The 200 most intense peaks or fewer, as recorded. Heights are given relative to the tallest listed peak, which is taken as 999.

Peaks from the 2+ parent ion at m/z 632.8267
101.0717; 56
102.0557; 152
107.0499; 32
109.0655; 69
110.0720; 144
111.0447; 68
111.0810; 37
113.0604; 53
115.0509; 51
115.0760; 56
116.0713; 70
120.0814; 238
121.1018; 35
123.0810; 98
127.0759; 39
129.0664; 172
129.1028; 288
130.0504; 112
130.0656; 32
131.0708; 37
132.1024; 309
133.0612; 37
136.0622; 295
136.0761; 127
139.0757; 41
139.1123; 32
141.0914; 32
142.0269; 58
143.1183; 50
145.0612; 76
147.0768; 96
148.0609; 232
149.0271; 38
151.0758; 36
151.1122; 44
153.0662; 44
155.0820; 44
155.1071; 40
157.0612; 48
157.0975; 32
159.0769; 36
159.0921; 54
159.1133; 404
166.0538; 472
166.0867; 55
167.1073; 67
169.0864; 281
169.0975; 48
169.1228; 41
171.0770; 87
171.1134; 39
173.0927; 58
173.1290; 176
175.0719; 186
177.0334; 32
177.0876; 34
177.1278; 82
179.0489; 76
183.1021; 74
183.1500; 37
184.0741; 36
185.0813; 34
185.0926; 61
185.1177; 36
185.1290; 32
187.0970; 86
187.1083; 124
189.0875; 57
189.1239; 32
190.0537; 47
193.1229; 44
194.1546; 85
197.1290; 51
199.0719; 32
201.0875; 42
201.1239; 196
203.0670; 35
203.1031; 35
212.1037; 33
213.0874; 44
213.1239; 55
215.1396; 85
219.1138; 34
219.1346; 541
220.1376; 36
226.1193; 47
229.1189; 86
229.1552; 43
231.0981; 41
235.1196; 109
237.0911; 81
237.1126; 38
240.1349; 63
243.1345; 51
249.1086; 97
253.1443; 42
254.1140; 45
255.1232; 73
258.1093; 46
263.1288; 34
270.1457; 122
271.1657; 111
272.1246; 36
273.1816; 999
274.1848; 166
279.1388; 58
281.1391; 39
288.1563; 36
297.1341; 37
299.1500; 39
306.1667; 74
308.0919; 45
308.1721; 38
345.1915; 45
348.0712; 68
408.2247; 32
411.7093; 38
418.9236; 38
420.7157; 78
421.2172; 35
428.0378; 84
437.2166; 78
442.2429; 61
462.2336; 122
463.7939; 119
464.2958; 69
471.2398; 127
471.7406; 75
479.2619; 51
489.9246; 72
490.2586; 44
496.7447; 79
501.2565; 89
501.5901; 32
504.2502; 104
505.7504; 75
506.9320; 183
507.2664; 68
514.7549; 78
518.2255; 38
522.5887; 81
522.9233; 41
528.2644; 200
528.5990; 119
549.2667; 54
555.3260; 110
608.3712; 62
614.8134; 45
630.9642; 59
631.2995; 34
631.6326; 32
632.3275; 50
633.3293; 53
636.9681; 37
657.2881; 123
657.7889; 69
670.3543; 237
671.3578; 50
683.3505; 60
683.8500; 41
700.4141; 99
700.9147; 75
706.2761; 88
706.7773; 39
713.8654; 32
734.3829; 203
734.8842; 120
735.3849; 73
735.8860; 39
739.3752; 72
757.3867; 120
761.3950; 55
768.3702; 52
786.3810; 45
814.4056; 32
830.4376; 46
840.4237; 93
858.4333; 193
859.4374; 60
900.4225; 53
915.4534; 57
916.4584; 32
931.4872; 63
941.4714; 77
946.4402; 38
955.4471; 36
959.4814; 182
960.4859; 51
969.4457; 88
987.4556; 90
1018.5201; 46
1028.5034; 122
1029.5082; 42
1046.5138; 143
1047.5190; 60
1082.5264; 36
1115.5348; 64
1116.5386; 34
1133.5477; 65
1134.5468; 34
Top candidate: GREVLDSTTSSL
Confidence: 99%
Mods: none; Precursor mass error: +6.5 ppm; Share of listed intensity explained: 22%; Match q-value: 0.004; Protein match: Metabotropic glutamate receptor 3 (Grm3, Q9QYS2); Residues: 868-879
Ions assigned: immonium E 102.0557 | y1 132.1024 | y2-H2O 201.1239 | y2 219.1346 | y2 isotope 220.1376 | y3-H2O 288.1563 | y3 306.1667 | b8-H2O(2+) 420.7157 | b8-H2O(2+) isotope 421.2172 | b4 442.2429 | b9-H2O(2+) 471.2398 | b9-H2O(2+) isotope 471.7406 | b10-H2O(2+) 514.7549 | b5 555.3260 | b6 670.3543 | b6 isotope 671.3578 | b7-H2O 739.3752 | b7 757.3867 | a8 830.4376 | b8-H2O 840.4237 | b8 858.4333 | b8 isotope 859.4374 | a9 931.4872 | b9-H2O 941.4714 | b9 959.4814 | b9 isotope 960.4859 | a10 1018.5201 | b10-H2O 1028.5034 | b10-H2O isotope 1029.5082 | b10 1046.5138 | b10 isotope 1047.5190 | b11-H2O 1115.5348 | b11-H2O isotope 1116.5386 | b11 1133.5477 | b11 isotope 1134.5468

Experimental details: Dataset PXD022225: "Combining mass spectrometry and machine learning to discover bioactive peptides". The sample was prepared from Mus musculus. The sample: material: brain; strain: C57BL/KS; genotype: Lepr db/+; health: lean control; time: age 15 weeks. Peptides analyzed as is, no protease digest. Method used for fragmentation: HCD.